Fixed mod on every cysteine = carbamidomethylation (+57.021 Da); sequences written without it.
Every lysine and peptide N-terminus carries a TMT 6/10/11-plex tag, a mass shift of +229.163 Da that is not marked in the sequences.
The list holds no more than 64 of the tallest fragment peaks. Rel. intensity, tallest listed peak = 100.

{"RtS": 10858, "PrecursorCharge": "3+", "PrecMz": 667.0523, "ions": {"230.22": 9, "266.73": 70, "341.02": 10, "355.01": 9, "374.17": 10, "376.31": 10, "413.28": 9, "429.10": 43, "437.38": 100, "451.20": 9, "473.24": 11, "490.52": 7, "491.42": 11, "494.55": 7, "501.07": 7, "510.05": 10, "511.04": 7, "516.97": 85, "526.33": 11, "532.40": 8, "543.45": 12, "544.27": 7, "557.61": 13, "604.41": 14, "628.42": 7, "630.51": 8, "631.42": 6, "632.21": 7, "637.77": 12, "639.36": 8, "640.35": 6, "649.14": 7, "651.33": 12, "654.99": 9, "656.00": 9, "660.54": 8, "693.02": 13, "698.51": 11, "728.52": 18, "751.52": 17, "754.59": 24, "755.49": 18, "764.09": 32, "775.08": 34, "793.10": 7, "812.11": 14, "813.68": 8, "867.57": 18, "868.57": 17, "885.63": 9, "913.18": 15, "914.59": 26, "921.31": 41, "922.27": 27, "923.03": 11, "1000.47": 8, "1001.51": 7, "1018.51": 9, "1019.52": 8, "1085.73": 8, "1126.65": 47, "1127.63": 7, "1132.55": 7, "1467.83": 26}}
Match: FNIFYPDLIDKR (0.99)
Modifications: only the fixed ones; Precursor mass error: +0.3 ppm; Intensity explained: 38%; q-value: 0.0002; Taxon: Homo sapiens; Order not shown by the fragments: P6-D7, L8-D10
Ions assigned:
y2 2+	266.73
y5 2+	437.38
b2-H2O	473.24
b2	491.42
y2	532.40
y7 2+	543.45
b3	604.41
y3-NH3	630.51
y9 2+	698.51
b4	751.52
y11 2+	812.11
b11 2+	913.18
b5	914.59
y7	1085.73
b7	1126.65
b7 isotope	1127.63
b10	1467.83

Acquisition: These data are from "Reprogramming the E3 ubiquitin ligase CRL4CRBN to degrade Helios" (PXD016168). Taxon: Homo sapiens. Sample conditions: run type: fraction series; strain: Jurkat; material: cells; health: T-cell acute lymphoblastic leukemia cell line; time: 4 hours; tmt channels: vehicle (DMSO) x3, ALV1 1 µM, ALV2 1 µM; fraction: 9. Proteins were cut into peptides with trypsin. Recorded with CID fragmentation (instrument: Orbitrap Fusion Lumos). Fragment masses are of low resolution, good to about 0.5 m/z.